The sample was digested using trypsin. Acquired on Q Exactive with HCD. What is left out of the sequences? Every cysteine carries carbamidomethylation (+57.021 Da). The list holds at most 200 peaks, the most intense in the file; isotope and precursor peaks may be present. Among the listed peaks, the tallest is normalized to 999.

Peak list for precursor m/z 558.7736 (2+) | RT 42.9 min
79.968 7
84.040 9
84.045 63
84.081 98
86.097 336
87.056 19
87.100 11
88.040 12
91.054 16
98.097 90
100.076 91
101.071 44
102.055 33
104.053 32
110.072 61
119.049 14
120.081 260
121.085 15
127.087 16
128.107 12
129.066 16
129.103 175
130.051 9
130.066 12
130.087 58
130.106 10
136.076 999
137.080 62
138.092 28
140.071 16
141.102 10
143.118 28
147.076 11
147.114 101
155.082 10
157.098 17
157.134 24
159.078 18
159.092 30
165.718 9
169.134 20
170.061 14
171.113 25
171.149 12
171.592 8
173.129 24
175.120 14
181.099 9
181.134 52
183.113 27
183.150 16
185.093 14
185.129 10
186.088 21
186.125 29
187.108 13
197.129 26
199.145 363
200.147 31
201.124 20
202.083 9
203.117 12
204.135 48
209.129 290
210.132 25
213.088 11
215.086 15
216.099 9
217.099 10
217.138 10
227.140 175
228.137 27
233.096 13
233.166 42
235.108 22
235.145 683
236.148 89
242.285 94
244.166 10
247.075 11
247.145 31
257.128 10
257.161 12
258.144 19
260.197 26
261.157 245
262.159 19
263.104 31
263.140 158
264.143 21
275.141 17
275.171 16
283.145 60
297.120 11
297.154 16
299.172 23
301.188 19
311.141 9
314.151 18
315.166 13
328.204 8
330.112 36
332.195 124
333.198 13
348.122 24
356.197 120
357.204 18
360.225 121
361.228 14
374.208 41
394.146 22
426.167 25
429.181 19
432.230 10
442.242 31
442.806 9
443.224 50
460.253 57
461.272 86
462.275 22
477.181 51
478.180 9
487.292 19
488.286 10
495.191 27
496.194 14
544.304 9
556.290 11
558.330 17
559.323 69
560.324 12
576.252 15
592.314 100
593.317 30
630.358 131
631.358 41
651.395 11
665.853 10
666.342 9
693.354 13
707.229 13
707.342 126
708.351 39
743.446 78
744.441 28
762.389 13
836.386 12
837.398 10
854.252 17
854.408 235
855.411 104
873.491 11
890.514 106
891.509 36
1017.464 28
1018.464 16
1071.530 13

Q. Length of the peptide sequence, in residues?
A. It contains 10 residues.

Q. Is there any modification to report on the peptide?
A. None.

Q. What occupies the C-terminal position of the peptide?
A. That is lysine (K).

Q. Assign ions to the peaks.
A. {"84.08": "imm. K-NH3", "88.04": "imm. D", "104.05": "imm. M", "120.08": "imm. F", "121.09": "imm. F 13C", "129.10": "y1-H2O", "130.09": "y1-NH3", "136.08": "imm. Y", "137.08": "imm. Y 13C", "147.11": "y1", "157.10": "internal-VG", "173.13": "internal-TV-CO", "183.11": "internal-TV-H2O", "186.13": "y2-H2O", "187.11": "y2-NH3", "201.12": "internal-TV", "204.14": "y2", "215.09": "internal-MT-H2O", "233.10": "internal-MT", "235.11": "internal-FD-CO", "235.15": "a2", "236.15": "a2 13C", "247.08": "internal-DM", "258.14": "internal-TVG", "261.16": "y3", "262.16": "y3 13C", "263.10": "internal-FD", "263.14": "b2", "264.14": "b2 13C", "283.15": "internal-YF-CO", "311.14": "internal-YF", "315.17": "internal-TVGG", "330.11": "internal-DMT-H2O", "348.12": "internal-DMT", "360.23": "y4", "361.23": "y4 13C", "394.15": "internal-FDM", "426.17": "internal-YFD", "461.27": "y5", "462.28": "y5 13C", "495.19": "internal-FDMT", "496.19": "internal-FDMT 13C", "592.31": "y6", "593.32": "y6 13C", "707.34": "y7", "708.35": "y7 13C", "854.41": "y8", "855.41": "y8 13C"}

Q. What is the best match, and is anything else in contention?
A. VYFDMTVGGK - very strong, 99%

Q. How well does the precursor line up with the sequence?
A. The calculated m/z equals 558.7733; accordingly, the error equals +0.5 ppm.

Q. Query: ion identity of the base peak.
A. At m/z 136.076 the ion is imm. Y, which denotes the immonium ion of tyrosine.